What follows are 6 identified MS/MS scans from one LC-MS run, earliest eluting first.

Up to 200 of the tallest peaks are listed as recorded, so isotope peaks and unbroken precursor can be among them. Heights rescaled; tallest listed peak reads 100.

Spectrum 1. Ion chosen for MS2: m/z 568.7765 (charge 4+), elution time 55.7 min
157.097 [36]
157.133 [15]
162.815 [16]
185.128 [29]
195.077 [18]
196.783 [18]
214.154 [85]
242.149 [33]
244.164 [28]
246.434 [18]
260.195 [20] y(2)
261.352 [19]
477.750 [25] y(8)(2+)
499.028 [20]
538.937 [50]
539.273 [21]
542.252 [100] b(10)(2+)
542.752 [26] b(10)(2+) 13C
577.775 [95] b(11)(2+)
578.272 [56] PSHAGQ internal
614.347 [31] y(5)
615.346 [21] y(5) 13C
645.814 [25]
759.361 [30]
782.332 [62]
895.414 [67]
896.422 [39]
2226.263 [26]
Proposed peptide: GYREPSHAGQAYPENPQELK selected as M+1, 90%
Share of listed intensity explained: 36%
Organism: Aquifex aeolicus
Stretches of unproven order: G1-Q10, P13-N15, P16-E18, L19-K20

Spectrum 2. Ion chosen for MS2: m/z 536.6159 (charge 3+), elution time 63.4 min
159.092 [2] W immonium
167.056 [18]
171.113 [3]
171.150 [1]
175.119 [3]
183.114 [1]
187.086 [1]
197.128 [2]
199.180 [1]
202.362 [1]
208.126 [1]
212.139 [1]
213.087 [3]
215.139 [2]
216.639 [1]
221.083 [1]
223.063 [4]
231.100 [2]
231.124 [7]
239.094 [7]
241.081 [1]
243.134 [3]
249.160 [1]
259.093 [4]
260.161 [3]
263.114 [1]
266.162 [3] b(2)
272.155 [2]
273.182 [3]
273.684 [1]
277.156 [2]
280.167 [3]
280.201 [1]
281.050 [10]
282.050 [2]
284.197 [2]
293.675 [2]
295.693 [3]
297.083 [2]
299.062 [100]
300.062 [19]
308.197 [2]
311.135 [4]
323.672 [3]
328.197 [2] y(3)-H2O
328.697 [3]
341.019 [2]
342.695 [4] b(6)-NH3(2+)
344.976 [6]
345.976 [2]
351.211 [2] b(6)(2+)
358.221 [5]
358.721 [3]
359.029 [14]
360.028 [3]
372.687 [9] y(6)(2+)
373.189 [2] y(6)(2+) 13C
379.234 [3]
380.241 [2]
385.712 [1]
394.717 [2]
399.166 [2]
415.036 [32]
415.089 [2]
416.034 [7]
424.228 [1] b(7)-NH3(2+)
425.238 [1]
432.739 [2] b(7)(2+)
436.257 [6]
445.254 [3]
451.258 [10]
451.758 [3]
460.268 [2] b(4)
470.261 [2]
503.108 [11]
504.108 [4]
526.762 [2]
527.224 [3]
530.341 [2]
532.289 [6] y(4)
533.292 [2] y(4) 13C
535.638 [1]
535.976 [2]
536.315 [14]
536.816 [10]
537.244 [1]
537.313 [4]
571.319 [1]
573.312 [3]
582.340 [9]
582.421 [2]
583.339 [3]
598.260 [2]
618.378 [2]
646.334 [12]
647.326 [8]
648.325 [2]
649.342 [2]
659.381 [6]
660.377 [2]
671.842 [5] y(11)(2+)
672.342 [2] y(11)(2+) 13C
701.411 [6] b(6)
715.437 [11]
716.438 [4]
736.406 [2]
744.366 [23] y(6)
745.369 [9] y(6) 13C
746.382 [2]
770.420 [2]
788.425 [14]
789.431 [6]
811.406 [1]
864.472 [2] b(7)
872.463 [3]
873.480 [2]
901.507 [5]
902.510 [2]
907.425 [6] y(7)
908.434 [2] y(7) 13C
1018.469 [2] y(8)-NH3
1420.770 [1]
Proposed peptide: KHPPIQYPDWQAK, 99%
Share of listed intensity explained: 15%
Organism: Aquifex aeolicus
Stretches of unproven order: K1-H2, I5-Q6, P8-D9, W10-K13

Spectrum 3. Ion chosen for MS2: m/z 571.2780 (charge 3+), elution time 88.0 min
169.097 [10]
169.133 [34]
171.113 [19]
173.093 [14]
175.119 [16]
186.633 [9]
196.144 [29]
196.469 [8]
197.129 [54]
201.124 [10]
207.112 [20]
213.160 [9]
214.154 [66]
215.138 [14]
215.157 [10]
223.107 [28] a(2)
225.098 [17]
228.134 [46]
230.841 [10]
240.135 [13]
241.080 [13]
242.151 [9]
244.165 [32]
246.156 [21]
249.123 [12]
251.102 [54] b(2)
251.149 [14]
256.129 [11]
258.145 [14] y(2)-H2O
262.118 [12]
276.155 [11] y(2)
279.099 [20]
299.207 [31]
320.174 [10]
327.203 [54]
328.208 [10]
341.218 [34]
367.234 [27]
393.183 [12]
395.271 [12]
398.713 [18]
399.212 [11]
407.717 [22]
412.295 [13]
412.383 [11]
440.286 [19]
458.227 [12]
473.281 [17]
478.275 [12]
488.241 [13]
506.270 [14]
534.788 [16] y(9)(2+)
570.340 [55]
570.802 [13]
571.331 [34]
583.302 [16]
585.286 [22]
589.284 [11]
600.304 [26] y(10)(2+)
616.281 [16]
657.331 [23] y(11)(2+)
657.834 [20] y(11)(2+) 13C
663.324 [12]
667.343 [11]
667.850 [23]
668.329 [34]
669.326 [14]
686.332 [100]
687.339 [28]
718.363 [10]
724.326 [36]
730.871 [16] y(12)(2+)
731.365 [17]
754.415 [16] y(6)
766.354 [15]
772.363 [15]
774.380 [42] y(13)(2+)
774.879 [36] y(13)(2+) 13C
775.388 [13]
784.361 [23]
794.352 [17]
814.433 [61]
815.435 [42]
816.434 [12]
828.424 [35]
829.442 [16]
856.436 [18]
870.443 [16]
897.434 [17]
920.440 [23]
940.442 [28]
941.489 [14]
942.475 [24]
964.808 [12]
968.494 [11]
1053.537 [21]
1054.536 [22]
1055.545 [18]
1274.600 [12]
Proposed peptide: YSFNMDKAHDLIEK selected as M+1, 90%
Share of listed intensity explained: 14%
Organism: Aquifex aeolicus
Stretches of unproven order: D6-A8, H9-I12, E13-K14

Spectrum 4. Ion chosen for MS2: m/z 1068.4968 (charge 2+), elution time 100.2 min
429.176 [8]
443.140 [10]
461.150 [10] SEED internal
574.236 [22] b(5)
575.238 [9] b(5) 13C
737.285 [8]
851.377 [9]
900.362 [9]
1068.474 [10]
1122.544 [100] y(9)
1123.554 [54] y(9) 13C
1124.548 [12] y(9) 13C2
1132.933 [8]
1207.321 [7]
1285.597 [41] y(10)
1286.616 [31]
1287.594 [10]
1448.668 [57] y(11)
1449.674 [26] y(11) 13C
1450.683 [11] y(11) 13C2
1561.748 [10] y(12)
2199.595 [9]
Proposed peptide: ISEEDIYYPEEYDSVKR selected as M+1, 90%
Share of listed intensity explained: 75%
Organism: Aquifex aeolicus
Stretches of unproven order: I1-D5, P9-R17

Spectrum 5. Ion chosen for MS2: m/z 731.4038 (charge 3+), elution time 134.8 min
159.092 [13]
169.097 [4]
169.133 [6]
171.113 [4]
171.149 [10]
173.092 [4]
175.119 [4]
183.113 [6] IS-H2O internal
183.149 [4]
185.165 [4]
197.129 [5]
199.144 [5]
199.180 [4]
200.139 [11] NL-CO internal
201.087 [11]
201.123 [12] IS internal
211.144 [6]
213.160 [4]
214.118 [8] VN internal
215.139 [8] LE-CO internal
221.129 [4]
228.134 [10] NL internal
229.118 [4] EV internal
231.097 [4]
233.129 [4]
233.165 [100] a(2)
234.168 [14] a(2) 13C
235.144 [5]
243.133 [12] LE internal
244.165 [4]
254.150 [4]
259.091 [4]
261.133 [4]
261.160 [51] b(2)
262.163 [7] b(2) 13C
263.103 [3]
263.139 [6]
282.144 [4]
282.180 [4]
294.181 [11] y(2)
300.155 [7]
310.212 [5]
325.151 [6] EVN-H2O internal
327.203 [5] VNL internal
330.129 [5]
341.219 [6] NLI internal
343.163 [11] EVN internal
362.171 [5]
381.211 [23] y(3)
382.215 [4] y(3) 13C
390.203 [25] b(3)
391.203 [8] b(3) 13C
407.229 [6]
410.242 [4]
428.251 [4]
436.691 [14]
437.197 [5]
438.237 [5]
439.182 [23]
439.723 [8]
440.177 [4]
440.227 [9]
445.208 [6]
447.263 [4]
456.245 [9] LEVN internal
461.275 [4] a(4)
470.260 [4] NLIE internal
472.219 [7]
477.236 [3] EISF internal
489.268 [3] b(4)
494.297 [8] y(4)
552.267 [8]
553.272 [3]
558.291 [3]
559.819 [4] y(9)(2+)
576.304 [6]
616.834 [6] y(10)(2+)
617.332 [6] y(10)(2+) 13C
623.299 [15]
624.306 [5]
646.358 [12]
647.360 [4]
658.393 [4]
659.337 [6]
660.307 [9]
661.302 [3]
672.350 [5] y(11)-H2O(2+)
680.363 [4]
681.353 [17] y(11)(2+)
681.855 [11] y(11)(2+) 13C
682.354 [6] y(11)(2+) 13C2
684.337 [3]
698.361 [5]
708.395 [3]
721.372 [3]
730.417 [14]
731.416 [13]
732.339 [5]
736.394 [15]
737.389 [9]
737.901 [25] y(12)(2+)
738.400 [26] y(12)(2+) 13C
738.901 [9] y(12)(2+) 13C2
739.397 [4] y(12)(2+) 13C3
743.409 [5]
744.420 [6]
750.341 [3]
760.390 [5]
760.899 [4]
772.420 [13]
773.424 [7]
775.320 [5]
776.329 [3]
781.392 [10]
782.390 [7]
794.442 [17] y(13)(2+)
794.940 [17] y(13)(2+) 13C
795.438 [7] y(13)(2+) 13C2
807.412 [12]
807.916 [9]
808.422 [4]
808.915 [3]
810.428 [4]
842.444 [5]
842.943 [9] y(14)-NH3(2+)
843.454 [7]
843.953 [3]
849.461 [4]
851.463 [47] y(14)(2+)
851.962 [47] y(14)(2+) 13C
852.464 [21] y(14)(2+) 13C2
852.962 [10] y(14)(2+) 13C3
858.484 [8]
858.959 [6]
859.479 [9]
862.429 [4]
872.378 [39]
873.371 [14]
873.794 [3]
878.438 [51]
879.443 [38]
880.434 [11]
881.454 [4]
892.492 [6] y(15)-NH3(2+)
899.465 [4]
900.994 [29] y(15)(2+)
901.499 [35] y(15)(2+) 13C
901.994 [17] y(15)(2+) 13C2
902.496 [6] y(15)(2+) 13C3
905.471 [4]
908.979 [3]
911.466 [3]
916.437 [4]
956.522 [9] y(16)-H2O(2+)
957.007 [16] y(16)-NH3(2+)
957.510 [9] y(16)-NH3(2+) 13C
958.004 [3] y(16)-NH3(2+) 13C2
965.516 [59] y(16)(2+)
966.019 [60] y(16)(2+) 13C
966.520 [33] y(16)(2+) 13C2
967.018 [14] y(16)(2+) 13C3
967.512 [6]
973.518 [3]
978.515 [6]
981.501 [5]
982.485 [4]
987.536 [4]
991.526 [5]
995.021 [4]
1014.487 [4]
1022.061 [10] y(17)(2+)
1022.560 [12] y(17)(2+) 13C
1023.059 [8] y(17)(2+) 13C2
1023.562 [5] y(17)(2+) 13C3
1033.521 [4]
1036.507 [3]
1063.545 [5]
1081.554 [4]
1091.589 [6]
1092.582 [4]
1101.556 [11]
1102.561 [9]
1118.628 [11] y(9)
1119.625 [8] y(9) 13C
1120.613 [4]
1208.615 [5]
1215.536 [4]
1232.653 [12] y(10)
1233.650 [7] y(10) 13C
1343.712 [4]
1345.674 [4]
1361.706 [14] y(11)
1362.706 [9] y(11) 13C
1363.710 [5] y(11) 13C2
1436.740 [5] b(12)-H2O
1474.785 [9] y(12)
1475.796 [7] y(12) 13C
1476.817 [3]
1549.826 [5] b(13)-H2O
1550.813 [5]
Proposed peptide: FLEVNLIENPERLEISFK selected as M+2, 99%
Share of listed intensity explained: 56%
Organism: Aquifex aeolicus
Stretches of unproven order: P10-E14, F17-K18

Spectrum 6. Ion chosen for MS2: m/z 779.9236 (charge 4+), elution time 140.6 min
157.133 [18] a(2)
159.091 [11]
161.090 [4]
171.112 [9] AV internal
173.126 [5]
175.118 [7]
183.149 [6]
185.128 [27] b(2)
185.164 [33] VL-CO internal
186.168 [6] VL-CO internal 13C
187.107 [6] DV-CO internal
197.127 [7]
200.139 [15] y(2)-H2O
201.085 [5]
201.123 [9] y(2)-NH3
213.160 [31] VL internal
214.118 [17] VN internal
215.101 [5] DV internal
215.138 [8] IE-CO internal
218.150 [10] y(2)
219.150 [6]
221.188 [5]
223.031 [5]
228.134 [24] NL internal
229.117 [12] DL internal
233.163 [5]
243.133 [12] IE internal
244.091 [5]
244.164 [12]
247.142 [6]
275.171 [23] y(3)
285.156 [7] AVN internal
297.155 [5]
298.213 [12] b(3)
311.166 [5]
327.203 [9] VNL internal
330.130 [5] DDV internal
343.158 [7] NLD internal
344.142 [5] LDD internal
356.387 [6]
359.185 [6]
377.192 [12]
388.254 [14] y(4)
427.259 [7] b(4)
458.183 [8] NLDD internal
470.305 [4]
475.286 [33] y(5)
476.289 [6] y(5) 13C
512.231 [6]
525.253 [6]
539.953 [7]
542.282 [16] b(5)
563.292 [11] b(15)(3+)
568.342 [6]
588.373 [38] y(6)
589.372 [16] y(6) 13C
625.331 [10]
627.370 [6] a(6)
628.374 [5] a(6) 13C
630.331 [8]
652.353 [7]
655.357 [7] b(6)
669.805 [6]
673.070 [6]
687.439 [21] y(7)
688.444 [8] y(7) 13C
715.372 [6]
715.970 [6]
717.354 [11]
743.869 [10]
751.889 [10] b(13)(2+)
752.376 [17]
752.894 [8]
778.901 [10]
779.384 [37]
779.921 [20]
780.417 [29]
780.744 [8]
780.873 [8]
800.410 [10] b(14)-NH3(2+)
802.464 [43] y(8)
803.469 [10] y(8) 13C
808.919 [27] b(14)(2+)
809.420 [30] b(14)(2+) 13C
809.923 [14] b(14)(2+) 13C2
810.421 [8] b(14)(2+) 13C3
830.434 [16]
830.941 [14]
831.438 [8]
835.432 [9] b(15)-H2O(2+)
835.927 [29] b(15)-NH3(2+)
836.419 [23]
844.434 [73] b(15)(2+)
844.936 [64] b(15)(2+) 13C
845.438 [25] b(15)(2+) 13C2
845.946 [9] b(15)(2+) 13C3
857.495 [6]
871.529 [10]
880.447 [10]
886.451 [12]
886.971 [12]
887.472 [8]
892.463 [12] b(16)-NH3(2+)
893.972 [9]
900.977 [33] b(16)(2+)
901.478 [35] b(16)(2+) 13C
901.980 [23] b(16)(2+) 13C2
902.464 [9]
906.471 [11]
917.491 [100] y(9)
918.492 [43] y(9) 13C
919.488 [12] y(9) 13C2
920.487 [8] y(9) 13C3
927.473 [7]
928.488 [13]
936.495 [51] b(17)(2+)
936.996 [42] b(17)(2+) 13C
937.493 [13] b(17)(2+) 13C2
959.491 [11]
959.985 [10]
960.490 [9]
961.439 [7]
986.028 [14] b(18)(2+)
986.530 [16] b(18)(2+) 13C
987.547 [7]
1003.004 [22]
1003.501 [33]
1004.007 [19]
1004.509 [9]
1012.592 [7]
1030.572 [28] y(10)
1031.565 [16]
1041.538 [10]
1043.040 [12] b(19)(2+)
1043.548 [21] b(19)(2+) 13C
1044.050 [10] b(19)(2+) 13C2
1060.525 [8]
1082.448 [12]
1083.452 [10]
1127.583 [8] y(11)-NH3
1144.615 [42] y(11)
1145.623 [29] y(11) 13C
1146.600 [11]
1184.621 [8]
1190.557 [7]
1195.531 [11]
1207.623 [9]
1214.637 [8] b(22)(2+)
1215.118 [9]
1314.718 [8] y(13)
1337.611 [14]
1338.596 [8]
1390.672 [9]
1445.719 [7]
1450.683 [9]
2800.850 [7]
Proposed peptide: ALIEDLKERDFTANAIAVNLDDVLSIGAK selected as M+2, 99%
Share of listed intensity explained: 64%
Organism: Aquifex aeolicus
Stretches of unproven order: A1-L2, K7-A13, A28-K29

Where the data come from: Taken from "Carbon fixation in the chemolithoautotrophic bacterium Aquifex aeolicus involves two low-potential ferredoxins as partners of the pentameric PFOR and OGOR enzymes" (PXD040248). Species sampled: Aquifex aeolicus. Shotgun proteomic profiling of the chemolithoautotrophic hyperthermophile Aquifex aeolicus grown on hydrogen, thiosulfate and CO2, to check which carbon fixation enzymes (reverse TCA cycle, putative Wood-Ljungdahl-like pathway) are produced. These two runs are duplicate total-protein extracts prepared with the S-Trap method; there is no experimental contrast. Conditions of this sample: strain: VF5; material: cells; medium: SME mineral medium with H2/CO2 and thiosulfate; time: late exponential phase; extract: soluble fraction. The digesting enzyme was trypsin. Spectra from Q Exactive, fragmentation method HCD.